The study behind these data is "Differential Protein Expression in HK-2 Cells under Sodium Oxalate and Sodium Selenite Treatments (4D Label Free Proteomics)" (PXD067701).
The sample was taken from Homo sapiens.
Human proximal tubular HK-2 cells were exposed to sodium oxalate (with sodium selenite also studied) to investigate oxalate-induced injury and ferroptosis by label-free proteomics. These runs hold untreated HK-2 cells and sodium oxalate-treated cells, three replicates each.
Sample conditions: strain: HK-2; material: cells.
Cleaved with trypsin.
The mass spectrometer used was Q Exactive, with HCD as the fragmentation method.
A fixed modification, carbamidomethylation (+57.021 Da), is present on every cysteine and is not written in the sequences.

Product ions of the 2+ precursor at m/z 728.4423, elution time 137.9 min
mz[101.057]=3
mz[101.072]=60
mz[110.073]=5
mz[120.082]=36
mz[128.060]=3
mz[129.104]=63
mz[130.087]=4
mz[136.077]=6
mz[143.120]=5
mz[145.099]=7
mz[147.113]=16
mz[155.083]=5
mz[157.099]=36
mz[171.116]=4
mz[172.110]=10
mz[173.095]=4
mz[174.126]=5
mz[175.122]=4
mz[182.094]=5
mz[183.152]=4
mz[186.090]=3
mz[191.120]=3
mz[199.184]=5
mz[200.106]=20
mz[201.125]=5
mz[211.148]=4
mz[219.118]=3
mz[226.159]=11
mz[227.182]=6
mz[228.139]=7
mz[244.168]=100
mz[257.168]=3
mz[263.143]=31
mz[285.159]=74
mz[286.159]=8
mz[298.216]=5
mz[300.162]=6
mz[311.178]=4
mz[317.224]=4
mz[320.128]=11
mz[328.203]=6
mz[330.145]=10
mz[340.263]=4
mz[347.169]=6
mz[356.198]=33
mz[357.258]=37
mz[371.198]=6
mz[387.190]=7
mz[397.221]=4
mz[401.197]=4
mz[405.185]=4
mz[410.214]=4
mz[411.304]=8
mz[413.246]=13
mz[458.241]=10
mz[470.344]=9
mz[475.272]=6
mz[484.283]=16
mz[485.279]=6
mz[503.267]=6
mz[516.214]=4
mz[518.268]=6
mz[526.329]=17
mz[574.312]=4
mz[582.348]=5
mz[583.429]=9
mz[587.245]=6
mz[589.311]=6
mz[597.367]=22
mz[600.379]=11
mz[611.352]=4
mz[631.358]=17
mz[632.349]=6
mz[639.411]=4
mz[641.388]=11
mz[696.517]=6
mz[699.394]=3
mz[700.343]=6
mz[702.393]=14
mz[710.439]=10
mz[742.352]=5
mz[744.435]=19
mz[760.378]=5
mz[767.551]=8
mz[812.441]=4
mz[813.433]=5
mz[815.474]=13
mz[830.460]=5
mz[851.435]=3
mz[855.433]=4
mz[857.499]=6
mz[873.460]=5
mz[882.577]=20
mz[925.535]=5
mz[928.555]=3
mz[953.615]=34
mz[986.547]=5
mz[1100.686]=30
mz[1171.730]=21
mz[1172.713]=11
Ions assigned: 147.113 (y1+ +K), 244.168 (y2+ +P), 357.258 (y3+ +I), 470.344 (y4+ +I), 583.429 (y5+ +L), 696.517 (y6+ +L), 767.551 (y7+ +A), 882.577 (y8+ +D), 953.615 (y9+ +A), 1100.686 (y10+ +F), 1171.730 (y11+ +A), 157.099 (b2+ +GV), 285.159 (b3+ +Q), 356.198 (b4+ +A), 503.267 (b5+ +F), 574.312 (b6+ +A), 760.378 (b8+ +DA), 873.460 (b9+ +L), 986.547 (b10+ +L), 130.087 (y1-NH3+), 226.159 (y2-H2O+), 641.388 (y12-H2O++), 742.352 (b8-H2O+), 129.104 (a2+), 257.168 (a3+), 328.203 (a4+), 475.272 (a5+), 172.110 (QA-CO internal), 183.152 (IP-CO internal), 191.120 (AF-CO internal), 200.106 (QA internal), 211.148 (IP internal), 219.118 (AF internal), 228.139 (VQ internal), 298.216 (ALL internal), 340.263 (LLI internal), 371.198 (ADAL internal), 405.185 (AFAD internal), 411.304 (ALLI internal), 413.246 (DALL internal), 101.072 (Imm-Q), 120.082 (Imm-F)
Peptide call: GVQAFADALLIIPK
Assignment confidence: 99%
Runners-up: none
Formula: C69H114N16O18
Matched intensity: 64%
Backbone bonds with an ion: 12 of 13
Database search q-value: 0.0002
Neutral mass: 1454.870 Da
Residues the ladder does not order: G1-V2